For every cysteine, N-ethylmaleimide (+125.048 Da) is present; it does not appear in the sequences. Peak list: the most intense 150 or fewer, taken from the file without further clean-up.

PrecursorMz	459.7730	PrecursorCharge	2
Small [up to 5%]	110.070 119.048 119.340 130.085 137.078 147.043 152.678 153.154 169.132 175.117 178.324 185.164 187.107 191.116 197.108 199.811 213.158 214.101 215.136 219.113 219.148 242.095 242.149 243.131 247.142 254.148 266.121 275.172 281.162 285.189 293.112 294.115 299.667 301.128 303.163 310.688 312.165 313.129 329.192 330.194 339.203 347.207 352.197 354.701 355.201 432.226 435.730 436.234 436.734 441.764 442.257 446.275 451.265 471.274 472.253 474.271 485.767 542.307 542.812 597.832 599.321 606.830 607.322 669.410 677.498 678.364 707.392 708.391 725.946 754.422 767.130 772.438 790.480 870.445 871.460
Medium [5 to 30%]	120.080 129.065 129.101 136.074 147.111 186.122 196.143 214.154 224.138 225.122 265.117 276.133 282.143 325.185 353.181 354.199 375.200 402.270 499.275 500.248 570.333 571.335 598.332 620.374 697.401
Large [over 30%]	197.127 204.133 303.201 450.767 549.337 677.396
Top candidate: QIGAFVVGK, probability 0.99
Elemental formula: C43H71N11O11; Calculated mass: 917.5335 Da; Precursor error: -2.2 ppm; Share of listed intensity explained: 66%; Backbone bonds with an ion: 8 of 8; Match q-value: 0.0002; Cleavage: one end was not made by the enzyme; Stretches of unproven order: none
Assigned peaks: imm(F) at 120.080, int(GA) at 129.065, y1-18 at 129.101, y1-17 at 130.085, y1 at 147.111, y2-18 at 186.122, y2-17 at 187.107, int(AF-28) at 191.116, y2 at 204.133, a2 at 214.154, int(AF) at 219.113, int(FV-28) at 219.148, b2-18 at 224.138, b2-17 at 225.122, b2 at 242.149, int(FV) at 247.142, y5^2 at 275.172, int(GAF) at 276.133, b3-18 at 281.162, b3-17 at 282.143, y3-18 at 285.189, y3 at 303.201, y6^2 at 310.688, y7^2 at 339.203, b4-18 at 352.197, b4-17 at 353.181, int(GAFV) at 375.200, y4 at 402.270, precursor-18^2 at 450.767, precursor-18^2 iso1 at 451.265, b5-17 at 500.248, y5 at 549.337, b6-18 at 598.332, b6-17 at 599.321, y6 at 620.374, y7 at 677.396, b7-18 at 697.401, b8-18 at 754.422, b8 at 772.438, y8 at 790.480

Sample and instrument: Species in the dataset: Yarrowia lipolytica and Rhodotorula toruloides. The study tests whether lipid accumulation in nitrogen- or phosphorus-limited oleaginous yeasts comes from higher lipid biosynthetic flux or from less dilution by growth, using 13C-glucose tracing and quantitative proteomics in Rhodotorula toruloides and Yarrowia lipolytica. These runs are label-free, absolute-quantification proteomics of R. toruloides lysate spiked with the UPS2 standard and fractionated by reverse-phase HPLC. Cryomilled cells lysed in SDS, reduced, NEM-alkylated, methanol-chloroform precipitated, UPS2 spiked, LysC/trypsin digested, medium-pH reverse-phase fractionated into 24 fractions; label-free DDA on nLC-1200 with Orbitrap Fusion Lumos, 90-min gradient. The sample: strain: IFO0880; material: cells; method: label-free data-dependent acquisition, Orbitrap Fusion Lumos. The enzyme used for digestion was trypsin. The spectra were recorded with HCD fragmentation.